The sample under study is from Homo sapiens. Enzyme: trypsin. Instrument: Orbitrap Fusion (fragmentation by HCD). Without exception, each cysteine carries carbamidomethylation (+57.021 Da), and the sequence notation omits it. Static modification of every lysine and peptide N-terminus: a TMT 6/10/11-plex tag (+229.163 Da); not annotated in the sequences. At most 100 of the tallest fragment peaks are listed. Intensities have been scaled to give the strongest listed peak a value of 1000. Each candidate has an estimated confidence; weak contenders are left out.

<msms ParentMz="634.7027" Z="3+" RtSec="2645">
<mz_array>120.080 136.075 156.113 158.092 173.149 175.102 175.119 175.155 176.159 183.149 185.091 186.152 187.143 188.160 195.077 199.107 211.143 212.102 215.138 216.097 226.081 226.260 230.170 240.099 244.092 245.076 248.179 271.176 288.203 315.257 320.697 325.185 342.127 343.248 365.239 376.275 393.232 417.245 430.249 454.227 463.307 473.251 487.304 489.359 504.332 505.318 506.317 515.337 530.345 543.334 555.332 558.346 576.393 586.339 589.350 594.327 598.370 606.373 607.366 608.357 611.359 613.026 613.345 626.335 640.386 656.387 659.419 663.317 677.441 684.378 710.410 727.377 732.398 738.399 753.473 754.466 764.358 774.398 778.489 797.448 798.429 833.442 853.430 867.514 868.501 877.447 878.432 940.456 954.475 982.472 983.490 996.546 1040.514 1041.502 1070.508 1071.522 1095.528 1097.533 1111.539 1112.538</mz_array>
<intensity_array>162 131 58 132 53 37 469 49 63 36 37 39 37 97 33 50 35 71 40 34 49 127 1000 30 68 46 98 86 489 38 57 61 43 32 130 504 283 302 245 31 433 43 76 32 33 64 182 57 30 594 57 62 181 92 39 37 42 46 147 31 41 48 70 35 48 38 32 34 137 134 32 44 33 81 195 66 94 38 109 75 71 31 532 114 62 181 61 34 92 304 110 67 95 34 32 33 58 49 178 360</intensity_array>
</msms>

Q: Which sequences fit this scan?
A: AEIPLNEQTTLSK
Posterior probability: 99%

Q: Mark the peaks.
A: [(230.170, "intact tag"), (325.185, "int. PLN"), (376.275, "y1"), (430.249, "b2"), (454.227, "int. PLNE"), (463.307, "y2"), (515.337, "a3"), (543.334, "b3"), (576.393, "y3"), (640.386, "b4"), (677.441, "y4"), (753.473, "b5"), (778.489, "y5"), (867.514, "b6")]

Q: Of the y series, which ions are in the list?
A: y1, y2, y3, y4 and y5.

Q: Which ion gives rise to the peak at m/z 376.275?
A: You are looking at y1 at m/z 376.275, which corresponds to the last residue (K), charge 1+.

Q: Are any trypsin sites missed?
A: No site was missed.

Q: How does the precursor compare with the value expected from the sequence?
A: The m/z calculates to 634.7031, so the error is -0.7 ppm.